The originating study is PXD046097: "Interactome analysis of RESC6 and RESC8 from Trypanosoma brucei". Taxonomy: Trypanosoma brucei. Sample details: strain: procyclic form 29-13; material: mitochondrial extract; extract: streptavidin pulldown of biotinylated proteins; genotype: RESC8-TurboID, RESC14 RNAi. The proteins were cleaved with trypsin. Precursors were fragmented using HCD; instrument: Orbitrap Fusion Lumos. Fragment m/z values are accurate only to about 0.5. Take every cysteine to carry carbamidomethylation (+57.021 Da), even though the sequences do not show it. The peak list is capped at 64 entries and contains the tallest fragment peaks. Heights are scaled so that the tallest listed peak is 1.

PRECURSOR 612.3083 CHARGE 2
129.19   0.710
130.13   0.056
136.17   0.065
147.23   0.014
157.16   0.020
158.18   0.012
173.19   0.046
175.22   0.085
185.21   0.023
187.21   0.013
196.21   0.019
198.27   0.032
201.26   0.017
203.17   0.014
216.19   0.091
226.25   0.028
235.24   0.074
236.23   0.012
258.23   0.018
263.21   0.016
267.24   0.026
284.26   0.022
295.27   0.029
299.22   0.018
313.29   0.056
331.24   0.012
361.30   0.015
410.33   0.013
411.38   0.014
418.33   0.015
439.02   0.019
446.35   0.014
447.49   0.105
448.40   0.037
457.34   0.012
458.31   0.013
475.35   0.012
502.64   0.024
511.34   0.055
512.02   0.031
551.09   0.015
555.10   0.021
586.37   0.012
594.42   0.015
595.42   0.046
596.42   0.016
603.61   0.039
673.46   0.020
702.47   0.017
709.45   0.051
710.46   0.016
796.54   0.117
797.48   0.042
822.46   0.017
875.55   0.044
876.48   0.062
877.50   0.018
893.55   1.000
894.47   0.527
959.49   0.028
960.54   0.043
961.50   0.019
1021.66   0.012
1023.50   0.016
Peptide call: DSKPSNFSSVR, 99%
PTMs: none | Error: +6.4 ppm | Intensity explained: 56% | Backbone bonds with an ion: 7 of 10 | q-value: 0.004 | Source protein: Uncharacterized protein (30M24.380, Q586P5) | Precursor neutral mass: 1222.602 Da | Order taken from the database: F7-V10
Ion assignments:
- 175.22: y1
- 185.21: b2-H2O
- 313.29: b3-H2O
- 447.49: y8^2+
- 511.34: y9^2+
- 555.10: y10^2+
- 595.42: y5
- 596.42: y5 13C
- 603.61: precursor-H2O^2+
- 709.45: y6
- 710.46: y6 13C
- 796.54: y7
- 797.48: y7 13C
- 875.55: y8-H2O
- 876.48: y8-NH3
- 877.50: y8-NH3 13C
- 893.55: y8
- 894.47: y8 13C